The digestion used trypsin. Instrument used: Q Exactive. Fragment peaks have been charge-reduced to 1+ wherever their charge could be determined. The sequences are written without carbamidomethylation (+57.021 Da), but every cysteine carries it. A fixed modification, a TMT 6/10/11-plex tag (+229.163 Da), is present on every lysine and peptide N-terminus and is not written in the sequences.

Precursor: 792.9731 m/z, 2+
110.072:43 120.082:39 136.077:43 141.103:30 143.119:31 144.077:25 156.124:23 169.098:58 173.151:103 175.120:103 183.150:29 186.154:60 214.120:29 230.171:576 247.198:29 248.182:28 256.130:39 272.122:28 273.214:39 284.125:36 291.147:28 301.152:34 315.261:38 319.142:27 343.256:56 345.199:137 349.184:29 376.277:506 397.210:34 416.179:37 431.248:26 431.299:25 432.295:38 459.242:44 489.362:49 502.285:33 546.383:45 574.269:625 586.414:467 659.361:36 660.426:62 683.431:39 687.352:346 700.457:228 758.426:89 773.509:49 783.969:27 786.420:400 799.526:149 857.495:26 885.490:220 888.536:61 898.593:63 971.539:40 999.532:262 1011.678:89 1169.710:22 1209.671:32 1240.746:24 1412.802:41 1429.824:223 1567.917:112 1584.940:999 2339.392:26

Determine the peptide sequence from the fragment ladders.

For precursor m/z 792.9731 and charge 2+: neutral mass 1583.932 Da.

y ladder, read from the C-terminal end, beginning with water plus a proton (19.018):
y1 376.277: +357.259 = K(+229.16)
y2 489.362: +113.085 = L/I
y3 586.414: +97.052 = P
y4 700.457: +114.043 = N
y5 799.526: +99.069 = V
y6 898.593: +99.067 = V
y7 1011.678: +113.085 = L/I
y9 1240.746: +229.068 = a gap, perhaps D + N
Remainder from the last y ion to MH+: 344.19 = D with the terminal +229.16

b series, read from the N-terminus, starting from a proton (1.007):
b1 345.199: +344.192 = D with the terminal +229.16
b2 459.242: +114.043 = N
b3 574.269: +115.027 = D
b4 687.352: +113.083 = L/I
b5 786.420: +99.068 = V
b6 885.490: +99.070 = V
b7 999.532: +114.042 = N
b9 1209.671: +210.139 = a gap, perhaps L/I + P
Gap between the last b ion and the whole peptide (MH+, less water): 357.26 = K(+229.16)

Result: DNDLVVNPIK, 1583.929 Da (calculated). Note that the steps do not separate L from I.

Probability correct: 0.99
Fragment ions:
m/z 214.120: internal VN
m/z 230.171: cleaved tag
m/z 345.199: b1
m/z 376.277: y1
m/z 431.248: a2
m/z 459.242: b2
m/z 489.362: y2
m/z 574.269: b3
m/z 586.414: y3
m/z 659.361: a4
m/z 683.431: y4-NH3
m/z 687.352: b4
m/z 700.457: y4
m/z 758.426: a5
m/z 783.969: precursor-H2O^2
m/z 786.420: b5
m/z 799.526: y5
m/z 857.495: a6
m/z 885.490: b6
m/z 898.593: y6
m/z 971.539: a7
m/z 999.532: b7
m/z 1011.678: y7
m/z 1209.671: b9
m/z 1240.746: y9
m/z 1584.940: precursor